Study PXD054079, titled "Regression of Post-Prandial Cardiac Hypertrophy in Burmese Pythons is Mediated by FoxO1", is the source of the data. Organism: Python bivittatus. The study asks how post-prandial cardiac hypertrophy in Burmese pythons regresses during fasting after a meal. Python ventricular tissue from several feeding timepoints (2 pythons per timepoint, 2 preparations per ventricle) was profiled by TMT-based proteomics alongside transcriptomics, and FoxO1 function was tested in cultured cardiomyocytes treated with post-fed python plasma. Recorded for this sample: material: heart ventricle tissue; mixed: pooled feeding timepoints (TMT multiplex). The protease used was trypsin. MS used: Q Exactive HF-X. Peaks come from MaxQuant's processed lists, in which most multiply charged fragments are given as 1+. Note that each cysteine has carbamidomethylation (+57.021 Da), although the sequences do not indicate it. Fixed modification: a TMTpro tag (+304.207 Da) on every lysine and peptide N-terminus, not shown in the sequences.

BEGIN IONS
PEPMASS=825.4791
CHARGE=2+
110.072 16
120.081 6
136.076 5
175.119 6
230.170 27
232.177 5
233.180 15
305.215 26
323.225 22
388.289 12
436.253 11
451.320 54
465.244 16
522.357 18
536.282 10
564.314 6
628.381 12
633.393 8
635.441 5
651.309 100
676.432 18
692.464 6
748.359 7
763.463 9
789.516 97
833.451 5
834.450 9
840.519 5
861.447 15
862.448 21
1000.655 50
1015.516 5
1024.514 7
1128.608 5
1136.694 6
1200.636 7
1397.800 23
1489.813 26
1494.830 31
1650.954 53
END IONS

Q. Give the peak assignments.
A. 651.309 b3; 789.516 y5; 451.320 y1; 305.215 tag ion; 522.357 y2; 465.244 b1; 861.447 b5; 536.282 b2; 748.359 b4; 692.464 y4; 1015.516 b7; 833.451 a5; 635.441 y3; 1128.608 b8

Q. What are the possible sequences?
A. {"CADPLPGLAK": "99%"}

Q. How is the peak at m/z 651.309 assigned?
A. Peak at m/z 651.309, assigned b3: the first 3 residues (CAD), charge 1+.